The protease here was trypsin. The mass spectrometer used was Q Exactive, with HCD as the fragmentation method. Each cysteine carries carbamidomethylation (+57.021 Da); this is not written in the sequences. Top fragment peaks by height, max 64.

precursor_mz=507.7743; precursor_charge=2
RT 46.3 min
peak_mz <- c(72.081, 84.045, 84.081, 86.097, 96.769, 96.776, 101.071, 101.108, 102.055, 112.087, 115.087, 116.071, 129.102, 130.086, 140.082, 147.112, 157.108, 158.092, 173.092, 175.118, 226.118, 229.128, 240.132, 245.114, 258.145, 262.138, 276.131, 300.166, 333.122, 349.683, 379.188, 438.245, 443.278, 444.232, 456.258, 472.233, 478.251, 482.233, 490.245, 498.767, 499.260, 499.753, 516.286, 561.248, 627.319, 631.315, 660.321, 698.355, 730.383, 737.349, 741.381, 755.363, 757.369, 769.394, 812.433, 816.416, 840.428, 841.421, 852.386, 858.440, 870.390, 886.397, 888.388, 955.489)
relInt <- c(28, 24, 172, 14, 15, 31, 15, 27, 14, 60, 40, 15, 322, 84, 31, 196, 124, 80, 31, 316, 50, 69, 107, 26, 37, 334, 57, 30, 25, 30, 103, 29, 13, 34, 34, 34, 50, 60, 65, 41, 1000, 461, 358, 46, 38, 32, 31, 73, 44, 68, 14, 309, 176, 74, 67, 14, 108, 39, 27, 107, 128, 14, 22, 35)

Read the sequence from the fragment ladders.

The precursor, m/z 507.7743 with charge state 2+, has neutral mass 1013.534 Da.

Take water plus a proton (19.018) as the start and read the y series from the C-terminus:
y1 175.118: +156.100 = R
y ion 516.286: +341.168 = a stretch of undetermined residues
y ion 631.315: +115.029 = D
y ion 730.383: +99.068 = V
y ion 858.440: +128.057 = Q
Step from the final y ion to the whole peptide (MH+): 156.10 = R

We read the b series from the N-terminus, starting from a proton (1.007):
b ion 499.260: +498.253 = a stretch of undetermined residues
b ion 627.319: +128.059 = Q
b ion 698.355: +71.036 = A
b ion 769.394: +71.039 = A
b ion 840.428: +71.034 = A
From the last b ion up to MH+ less water: 156.10 = R

The peptide that matches is RQVDQAAAR, with a calculated mass of 1013.537 Da.

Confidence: 0.99
Fragment assignments:
mz,ion
72.08,imm V
84.05,imm Q-NH3
101.07,imm Q
112.09,imm R-NH3
157.11,y1-H2O
158.09,y1-NH3
175.12,y1
229.13,y2-NH3
300.17,y3-NH3
349.68,b6++
482.23,b4-NH3
498.77,p-H2O++
499.26,b4
516.29,y5
627.32,b5
631.32,y6
698.36,b6
730.38,y7
769.39,b7
812.43,a8
840.43,b8
841.42,y8-NH3
858.44,y8